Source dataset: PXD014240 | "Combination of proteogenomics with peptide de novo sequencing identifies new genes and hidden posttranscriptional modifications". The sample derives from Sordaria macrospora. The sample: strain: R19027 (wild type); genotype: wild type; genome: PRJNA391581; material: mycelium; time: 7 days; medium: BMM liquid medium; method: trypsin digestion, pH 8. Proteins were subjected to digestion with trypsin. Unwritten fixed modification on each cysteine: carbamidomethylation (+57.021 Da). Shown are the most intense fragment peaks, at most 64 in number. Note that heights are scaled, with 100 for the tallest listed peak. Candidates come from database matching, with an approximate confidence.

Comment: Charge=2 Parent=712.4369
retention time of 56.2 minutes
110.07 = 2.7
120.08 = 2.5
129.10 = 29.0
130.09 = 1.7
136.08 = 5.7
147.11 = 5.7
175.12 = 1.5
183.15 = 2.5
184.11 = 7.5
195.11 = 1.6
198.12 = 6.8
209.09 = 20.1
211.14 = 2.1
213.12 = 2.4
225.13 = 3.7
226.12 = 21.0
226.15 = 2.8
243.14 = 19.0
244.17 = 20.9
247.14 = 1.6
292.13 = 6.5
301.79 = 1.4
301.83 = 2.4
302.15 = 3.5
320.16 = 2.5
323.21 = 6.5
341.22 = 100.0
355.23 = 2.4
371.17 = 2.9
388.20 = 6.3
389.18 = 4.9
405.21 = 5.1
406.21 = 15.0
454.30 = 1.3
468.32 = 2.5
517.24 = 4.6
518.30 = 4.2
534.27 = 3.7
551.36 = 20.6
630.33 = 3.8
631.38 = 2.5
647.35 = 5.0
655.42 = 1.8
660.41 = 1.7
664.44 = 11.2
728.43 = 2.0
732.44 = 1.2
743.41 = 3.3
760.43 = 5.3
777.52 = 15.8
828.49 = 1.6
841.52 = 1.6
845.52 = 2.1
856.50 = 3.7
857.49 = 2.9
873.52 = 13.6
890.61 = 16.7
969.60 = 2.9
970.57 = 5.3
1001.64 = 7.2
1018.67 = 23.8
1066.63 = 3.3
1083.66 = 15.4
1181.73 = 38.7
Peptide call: NKYQILLPLPPK
Confidence: 99%
Chemical formula: C69H114N16O16; Theoretical neutral mass: 1422.8599 Da; Protein match: 26S proteasome regulatory subunit 7 homolog (SMACR_00604, A0A8S8ZNW1)
Fragment assignments:
129.10 y1-18
130.09 y1-17
136.08 Imm-Y
147.11 y1
183.15 LP-28 internal
195.11 PP internal
211.14 LP internal
225.13 b2-18
226.12 b2-17
226.15 y2-18
243.14 b2
244.17 y2
292.13 YQ internal
323.21 y3-18
341.22 y3
355.23 QIL internal
388.20 b3-18
389.18 b3-17
405.21 YQI internal
406.21 b3
454.30 y4
468.32 QILL internal
517.24 b4-17
518.30 YQIL internal
534.27 b4
551.36 y5
630.33 b5-17
647.35 b5
655.42 y11^2
664.44 y6
732.44 a6
743.41 b6-17
760.43 b6
777.52 y7
845.52 a7
856.50 b7-17
873.52 b7
890.61 y8
970.57 b8
1001.64 y9-17
1018.67 y9
1066.63 b9-17
1083.66 b9
1181.73 y10